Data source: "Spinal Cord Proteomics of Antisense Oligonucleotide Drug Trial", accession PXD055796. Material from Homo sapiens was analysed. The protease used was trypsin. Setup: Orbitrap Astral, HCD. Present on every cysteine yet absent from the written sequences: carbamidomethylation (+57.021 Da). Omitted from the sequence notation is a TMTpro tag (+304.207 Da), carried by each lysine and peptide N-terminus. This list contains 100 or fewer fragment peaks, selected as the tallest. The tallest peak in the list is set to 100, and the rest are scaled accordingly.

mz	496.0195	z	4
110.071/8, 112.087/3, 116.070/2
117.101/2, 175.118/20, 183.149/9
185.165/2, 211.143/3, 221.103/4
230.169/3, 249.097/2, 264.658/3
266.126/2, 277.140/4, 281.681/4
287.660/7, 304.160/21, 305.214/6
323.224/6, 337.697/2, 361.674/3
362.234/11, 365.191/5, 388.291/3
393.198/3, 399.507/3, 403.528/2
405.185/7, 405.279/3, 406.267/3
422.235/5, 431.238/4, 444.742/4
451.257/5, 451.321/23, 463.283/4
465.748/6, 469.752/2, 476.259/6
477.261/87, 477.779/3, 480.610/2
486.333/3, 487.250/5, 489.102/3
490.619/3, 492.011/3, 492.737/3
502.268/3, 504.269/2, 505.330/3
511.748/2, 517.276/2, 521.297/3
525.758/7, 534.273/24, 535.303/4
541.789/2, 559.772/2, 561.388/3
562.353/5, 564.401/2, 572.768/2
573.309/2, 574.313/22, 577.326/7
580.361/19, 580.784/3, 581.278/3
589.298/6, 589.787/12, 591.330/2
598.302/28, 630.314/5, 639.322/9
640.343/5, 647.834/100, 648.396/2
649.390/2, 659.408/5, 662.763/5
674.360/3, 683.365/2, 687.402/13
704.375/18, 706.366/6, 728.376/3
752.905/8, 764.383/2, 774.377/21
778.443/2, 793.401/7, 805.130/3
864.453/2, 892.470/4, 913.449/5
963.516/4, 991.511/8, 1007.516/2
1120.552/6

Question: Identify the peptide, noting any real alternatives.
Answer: GDPIVQHRPMLEER [0.99]

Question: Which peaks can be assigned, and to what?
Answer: 647.83 y10 2+ | 477.26 b2 | 598.30 y9 2+ | 534.27 y8 2+ | 574.31 b3 | 304.16 y2 | 774.38 y6 | 175.12 y1 | 704.38 y11 2+ | 687.40 b4 | 589.79 y9-NH3 2+ | 362.23 b1 | 183.15 internal PI-CO | 639.32 y10-NH3 2+ | 110.07 H immonium | 752.91 y12 2+ | 525.76 y8-NH3 2+ | 589.30 y9-H2O 2+ | 465.75 y7 2+ | 305.21 cleaved tag | 913.45 y7-NH3 | 365.19 internal VQH | 211.14 internal PI | 112.09 R-NH3 immonium | 502.27 y12 3+ | 266.13 internal QH

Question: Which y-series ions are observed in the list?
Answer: y1, y2, y6, y7, y8, y9, y10, y11 and y12.